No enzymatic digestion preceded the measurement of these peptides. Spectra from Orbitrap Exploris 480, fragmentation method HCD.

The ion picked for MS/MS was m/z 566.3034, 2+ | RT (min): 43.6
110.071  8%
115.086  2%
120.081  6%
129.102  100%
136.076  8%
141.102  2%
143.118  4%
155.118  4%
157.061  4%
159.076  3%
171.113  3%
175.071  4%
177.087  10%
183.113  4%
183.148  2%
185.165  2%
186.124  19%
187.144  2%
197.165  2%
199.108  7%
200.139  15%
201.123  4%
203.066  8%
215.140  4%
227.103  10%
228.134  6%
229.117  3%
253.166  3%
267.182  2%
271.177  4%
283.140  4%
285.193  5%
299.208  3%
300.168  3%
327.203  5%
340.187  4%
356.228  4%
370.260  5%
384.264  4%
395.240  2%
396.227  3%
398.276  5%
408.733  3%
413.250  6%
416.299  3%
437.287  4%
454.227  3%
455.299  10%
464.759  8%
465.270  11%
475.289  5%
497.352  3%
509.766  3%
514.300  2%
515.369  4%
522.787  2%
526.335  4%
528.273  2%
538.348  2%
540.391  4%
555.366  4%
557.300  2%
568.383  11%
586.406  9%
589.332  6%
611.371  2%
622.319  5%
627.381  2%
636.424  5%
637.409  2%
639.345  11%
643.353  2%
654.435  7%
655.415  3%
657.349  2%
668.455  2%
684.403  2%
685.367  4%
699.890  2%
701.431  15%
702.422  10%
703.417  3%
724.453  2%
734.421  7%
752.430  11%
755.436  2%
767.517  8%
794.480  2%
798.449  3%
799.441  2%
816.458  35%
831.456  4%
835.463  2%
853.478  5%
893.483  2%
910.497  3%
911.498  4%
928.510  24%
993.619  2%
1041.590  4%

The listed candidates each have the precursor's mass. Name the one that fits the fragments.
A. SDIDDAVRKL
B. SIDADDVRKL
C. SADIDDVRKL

Result: A, SDIDDAVRKL.

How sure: very high
Identified fragments: {"175.071": "a2", "203.066": "b2", "285.193": "y5-NH3(2+)", "408.733": "y7(2+)", "416.299": "y3", "465.270": "y8(2+)", "515.369": "y4", "522.787": "y9(2+)", "557.300": "p-H2O(2+)", "586.406": "y5", "684.403": "y6-NH3", "701.431": "y6", "798.449": "y7-H2O", "799.441": "y7-NH3", "816.458": "y7"}